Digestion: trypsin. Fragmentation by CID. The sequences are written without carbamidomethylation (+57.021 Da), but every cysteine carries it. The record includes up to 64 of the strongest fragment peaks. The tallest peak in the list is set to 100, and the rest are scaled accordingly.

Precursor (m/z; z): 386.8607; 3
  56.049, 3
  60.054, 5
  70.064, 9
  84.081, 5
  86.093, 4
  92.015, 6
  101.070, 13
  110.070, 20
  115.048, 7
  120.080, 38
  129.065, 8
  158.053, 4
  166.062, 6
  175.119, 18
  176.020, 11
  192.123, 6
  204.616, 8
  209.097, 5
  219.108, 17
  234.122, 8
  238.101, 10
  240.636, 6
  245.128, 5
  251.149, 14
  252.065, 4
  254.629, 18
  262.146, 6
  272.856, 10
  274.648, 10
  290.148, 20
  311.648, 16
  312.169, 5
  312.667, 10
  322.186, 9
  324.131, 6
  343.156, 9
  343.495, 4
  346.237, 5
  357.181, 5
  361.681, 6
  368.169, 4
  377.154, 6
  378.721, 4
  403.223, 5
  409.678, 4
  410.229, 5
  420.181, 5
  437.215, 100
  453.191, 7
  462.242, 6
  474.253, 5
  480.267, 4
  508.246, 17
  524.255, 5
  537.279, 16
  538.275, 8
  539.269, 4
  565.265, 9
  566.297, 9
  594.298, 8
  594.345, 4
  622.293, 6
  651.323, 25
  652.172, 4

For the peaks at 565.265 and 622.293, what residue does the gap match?
The step is 57.028; glycine (G) has residue mass 57.021 and matches it.

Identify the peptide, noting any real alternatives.
IHASAGGGAFDR
Certainty: 99%
Lower-ranked matches: none close

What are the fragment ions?
437.215 -> y3; 120.080 -> Imm-F; 651.323 -> b8; 110.070 -> Imm-H; 290.148 -> y2; 254.629 -> y4^2+; 175.119 -> y1; 508.246 -> y4; 219.108 -> y3^2+; 537.279 -> b6; 311.648 -> y6^2+; 251.149 -> b2; 101.070 -> internal-AG-CO; 322.186 -> b3; 565.265 -> y5; 594.298 -> b7; 129.065 -> internal-AG; 240.636 -> b5^2+; 361.681 -> b9^2+; 462.242 -> b5-H2O; 622.293 -> y6; 420.181 -> y3-NH3

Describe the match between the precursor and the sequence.
The theoretical m/z is 386.8599, which gives an error of +2.2 ppm.

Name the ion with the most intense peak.
m/z 437.215 is assigned as y3, that is, the last 3 residues (FDR), charge 1+.